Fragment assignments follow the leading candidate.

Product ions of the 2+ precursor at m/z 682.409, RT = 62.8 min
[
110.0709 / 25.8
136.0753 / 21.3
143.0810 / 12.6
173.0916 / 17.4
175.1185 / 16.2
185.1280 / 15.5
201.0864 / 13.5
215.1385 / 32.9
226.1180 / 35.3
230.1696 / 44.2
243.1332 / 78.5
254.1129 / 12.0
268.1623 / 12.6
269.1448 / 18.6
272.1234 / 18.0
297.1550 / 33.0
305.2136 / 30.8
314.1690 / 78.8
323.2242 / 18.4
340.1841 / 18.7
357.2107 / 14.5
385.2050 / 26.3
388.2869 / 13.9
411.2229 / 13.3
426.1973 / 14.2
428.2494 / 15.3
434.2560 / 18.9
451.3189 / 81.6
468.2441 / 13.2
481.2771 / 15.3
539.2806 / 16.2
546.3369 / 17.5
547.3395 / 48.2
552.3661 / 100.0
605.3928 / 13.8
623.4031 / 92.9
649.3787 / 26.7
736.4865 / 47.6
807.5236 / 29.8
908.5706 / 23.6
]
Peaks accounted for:
* 451.3189 = y1
* 552.3661 = y2
* 623.4031 = y3
* 736.4865 = y4
* 807.5236 = y5
* 908.5706 = y6
* 243.1332 = b2
* 314.1690 = b3
* 385.2050 = b4
* 605.3928 = y3-H2O
* 539.2806 = b6-H2O
* 215.1385 = a2
* 357.2107 = a4
* 143.0810 = AA internal
* 173.0916 = AT internal
* 185.1280 = AL internal
* 201.0864 = EA internal
* 254.1129 = EAA-H2O internal
* 272.1234 = EAA internal
* 305.2136 = tag ion
Interpretation: LEAAATALATK[TMTpro]
ID confidence: 0.99
Competing matches: none found
PTMs: a TMTpro tag on K11; Source protein: Large ribosomal subunit protein uL4 (Rpl4, Q9D8E6); Neutral mass: 1362.803 Da; Stretches of unproven order: L1-E2

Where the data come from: The sample originates from Mus musculus. Sample conditions: material: chondrocytes; extract: total protein (unenriched); fraction: 11. The digesting enzyme was trypsin. Data acquired on Orbitrap Fusion Lumos.